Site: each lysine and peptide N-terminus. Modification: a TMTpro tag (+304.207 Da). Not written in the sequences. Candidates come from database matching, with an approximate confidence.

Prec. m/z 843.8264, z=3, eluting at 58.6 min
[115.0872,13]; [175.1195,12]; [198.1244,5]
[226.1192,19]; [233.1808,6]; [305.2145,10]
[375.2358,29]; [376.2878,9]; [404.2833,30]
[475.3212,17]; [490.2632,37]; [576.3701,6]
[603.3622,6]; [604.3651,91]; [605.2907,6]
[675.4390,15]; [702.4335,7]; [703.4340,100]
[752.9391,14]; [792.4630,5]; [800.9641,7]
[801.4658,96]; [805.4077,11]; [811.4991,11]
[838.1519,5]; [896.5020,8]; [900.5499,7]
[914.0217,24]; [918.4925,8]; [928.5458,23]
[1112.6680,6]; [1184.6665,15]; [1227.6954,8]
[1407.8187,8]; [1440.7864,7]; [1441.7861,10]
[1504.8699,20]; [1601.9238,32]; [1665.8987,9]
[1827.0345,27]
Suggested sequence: VAEVPQPPGKITVDDVTR
Probability: 99%
Monoisotopic mass: 2528.4459 Da | Matched intensity: 86% | Backbone bonds with an ion: 13 of 17 | Measured neutral mass: 2528.457 Da | Order taken from the database: P5-Q6, G9-K10, T12-V13, V16-T17
Labelled peaks: 175.1195: y1 | 198.1244: internal PQ-CO | 226.1192: internal PQ | 305.2145: tag ion | 375.2358: y3 | 376.2878: a1 | 404.2833: b1 | 475.3212: b2 | 490.2632: y4 | 576.3701: a3 | 604.3651: b3 | 605.2907: y5 | 675.4390: a4 | 703.4340: b4 | 752.9391: y11²⁺ | 792.4630: y12-H2O²⁺ | 801.4658: y12²⁺ | 805.4077: y7 | 838.1519: precursor-NH3³⁺ | 900.5499: a6 | 914.0217: y14²⁺ | 918.4925: y8 | 928.5458: b6 | 1407.8187: y10 | 1504.8699: y11 | 1601.9238: y12 | 1827.0345: y14

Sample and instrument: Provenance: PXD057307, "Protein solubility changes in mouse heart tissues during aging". The sample derives from Mus musculus. Experimental condition: material: heart tissue; fraction: 40. The peptides result from digestion with trypsin. The fragmentation method was HCD, and the measurements were made on Q Exactive HF.